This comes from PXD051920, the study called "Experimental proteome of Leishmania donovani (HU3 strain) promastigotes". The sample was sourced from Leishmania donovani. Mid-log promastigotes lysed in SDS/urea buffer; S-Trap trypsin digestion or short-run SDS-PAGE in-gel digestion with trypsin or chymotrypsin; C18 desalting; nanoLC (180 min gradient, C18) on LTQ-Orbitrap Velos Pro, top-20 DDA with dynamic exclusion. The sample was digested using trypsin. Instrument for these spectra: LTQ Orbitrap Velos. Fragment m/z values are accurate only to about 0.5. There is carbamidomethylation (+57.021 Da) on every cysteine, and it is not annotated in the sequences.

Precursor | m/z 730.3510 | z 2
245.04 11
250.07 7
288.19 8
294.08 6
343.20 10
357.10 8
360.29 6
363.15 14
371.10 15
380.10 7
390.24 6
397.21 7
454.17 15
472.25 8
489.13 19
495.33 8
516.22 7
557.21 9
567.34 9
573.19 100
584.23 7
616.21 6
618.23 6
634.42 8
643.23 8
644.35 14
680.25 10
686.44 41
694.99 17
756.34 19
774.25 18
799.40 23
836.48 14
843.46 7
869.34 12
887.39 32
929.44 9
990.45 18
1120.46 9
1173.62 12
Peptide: SAGACDVIIPADDR - 0.90
Modifications: only the fixed ones; Elemental formula: C59H98N18O23S; Calculated monoisotopic mass: 1458.6773 Da; Cleavages seen: 4 of 13; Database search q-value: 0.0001
Annotation: y5 = 573.19, y6 = 686.44, b9 = 887.39, y7 = 799.40, b8-H2O = 756.34, b8 = 774.25, y10 = 1173.62, b9-H2O = 869.34, b7-H2O = 643.23